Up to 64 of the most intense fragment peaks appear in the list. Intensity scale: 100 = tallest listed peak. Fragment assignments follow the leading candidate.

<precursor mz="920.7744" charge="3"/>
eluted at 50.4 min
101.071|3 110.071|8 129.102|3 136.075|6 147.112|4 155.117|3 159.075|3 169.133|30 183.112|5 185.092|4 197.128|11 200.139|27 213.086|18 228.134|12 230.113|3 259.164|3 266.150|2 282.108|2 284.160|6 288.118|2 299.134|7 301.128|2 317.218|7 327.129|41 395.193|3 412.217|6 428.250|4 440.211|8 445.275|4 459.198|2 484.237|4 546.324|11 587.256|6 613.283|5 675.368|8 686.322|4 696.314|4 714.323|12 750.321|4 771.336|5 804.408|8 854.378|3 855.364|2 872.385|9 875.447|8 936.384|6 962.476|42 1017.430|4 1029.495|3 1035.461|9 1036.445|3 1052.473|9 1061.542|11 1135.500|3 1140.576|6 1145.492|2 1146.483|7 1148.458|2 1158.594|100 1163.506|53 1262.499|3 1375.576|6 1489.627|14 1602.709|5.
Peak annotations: y1 +K 147.11, y3 +GL 317.22, y4 +Q 445.28, y5 +T 546.32, y6 +E 675.37, y7 +E 804.41, y8 +A 875.45, y9 +S 962.48, y10 +V 1061.54, y11 +P 1158.59, b2 +NL 228.13, b6 714.32, b7 +G 771.34, b8 +T 872.39, b9 +Y 1035.46, b10 +Q 1163.51, b12 +PD 1375.58, b13 +N 1489.63, b14 +I 1602.71, y1-H2O 129.10, y4-NH3 428.25, y11-H2O 1140.58, b6-H2O 696.31, b8-H2O 854.38, b8-NH3 855.36, b9-H2O 1017.43, b10-H2O 1145.49, b10-NH3 1146.48, a2 200.14, a6 686.32, int GT 159.08, int PV-CO 169.13, int PD-CO 185.09, int PV 197.13, int PD 213.09, int TQ 230.11, int PVS-H2O 266.15, int PVS 284.16, int SAE 288.12, int YH 301.13, int PDN 327.13, int PDNI 440.21, int YHGT 459.20, int PVSAE 484.24, int PVSAEE 613.28, Q immonium 101.07, H immonium 110.07, Y immonium 136.08
First choice: NLGEYHGTYQPDNIPVSAEETQGLK
Confidence: almost certain, 99%
Runners-up: none
Modified residues: none; Molecular formula: C120H182N32O43; Calculated monoisotopic mass: 2759.3039 Da; Mass error: -0.9 ppm; Bonds covered: 18 of 24; Protein: AbgT transporter (HMPREF9195_01806, A0AA87NP02); Order taken from the database: N1-L2, G3-H6, P11-D12, G23-L24

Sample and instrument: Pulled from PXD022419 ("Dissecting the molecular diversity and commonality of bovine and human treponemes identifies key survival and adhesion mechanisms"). Sample conditions: material: cell pellet. Proteins were proteolysed with trypsin. Recorded on Q Exactive.